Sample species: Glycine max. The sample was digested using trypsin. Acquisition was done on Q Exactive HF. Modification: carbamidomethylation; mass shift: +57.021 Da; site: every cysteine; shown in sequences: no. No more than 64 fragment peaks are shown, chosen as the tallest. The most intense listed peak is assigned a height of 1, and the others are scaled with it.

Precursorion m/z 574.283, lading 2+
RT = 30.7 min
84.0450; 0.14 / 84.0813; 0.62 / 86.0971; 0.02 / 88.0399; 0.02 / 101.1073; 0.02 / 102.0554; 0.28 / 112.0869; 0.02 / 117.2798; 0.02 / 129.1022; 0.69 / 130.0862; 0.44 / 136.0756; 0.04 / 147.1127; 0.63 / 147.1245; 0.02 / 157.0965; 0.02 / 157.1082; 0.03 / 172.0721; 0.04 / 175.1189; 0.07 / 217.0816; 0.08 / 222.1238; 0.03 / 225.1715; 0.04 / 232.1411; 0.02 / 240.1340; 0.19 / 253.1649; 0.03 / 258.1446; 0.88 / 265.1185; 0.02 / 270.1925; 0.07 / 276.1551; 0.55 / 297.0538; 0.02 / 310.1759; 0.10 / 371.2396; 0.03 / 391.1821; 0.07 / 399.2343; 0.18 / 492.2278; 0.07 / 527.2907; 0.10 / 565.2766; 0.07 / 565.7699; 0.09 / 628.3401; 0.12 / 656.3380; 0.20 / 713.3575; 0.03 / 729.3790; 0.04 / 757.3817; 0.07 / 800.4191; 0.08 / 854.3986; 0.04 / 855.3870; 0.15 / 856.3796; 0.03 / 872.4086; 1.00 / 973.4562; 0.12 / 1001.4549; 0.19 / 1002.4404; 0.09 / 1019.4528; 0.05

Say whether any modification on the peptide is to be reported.
The answer is no.

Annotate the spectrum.
84.0450 is imm E-H2O, 84.0813 is imm K-NH3, 86.0971 is imm L/I, 88.0399 is imm D, 101.1073 is imm K, 102.0554 is imm E, 112.0869 is imm R-NH3, 129.1022 is y(1)-H2O, 130.0862 is y(1)-NH3, 147.1127 is y(1), 217.0816 is internal TD, 253.1649 is b(2)-NH3, 258.1446 is y(2)-H2O, 270.1925 is b(2), 276.1551 is y(2), 371.2396 is a(3), 391.1821 is y(3), 399.2343 is b(3), 492.2278 is y(4), 527.2907 is b(4), 565.2766 is precursor-H2O++, 565.7699 is precursor-NH3++, 628.3401 is a(5), 656.3380 is b(5), 757.3817 is b(6), 854.3986 is b(7)-H2O, 855.3870 is b(7)-NH3, 872.4086 is b(7), 973.4562 is y(8)-H2O, 1001.4549 is b(8)

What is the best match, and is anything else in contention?
RLEQETDEK
Certainty: 99%

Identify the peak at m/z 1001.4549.
The annotation at m/z 1001.4549 is b(8), which stands for the first 8 residues (RLEQETDE), charge 1+.

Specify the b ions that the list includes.
b2, b3, b4, b5, b6, b7 and b8.

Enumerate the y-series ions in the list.
y1, y2, y3 and y4.

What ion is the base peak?
Assignment for m/z 872.4086: b(7), i.e. the first 7 residues (RLEQETD), charge 1+.